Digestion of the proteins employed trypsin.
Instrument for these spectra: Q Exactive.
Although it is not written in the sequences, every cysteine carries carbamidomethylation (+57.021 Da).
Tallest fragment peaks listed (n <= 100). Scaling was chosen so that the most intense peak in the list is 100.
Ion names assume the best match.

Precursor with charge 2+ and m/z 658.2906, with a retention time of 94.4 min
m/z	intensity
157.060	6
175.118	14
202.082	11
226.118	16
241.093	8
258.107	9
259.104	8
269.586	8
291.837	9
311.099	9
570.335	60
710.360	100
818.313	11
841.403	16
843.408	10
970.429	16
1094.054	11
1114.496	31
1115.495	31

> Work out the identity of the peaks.
y1 +R 175.118, y5 710.360, y6 +M 841.403, y9 +GSE 1114.496, b2 +SN 202.082, b3 +G 259.104, b3-H2O 241.093, int. PQ 226.118, y9 M+1 1115.495

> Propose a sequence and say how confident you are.
SNGSEMPQFYR
Confidence: 99%

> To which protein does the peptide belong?
Phosphate transporter (PA4292, Q9HWA8), residues 286 to 296.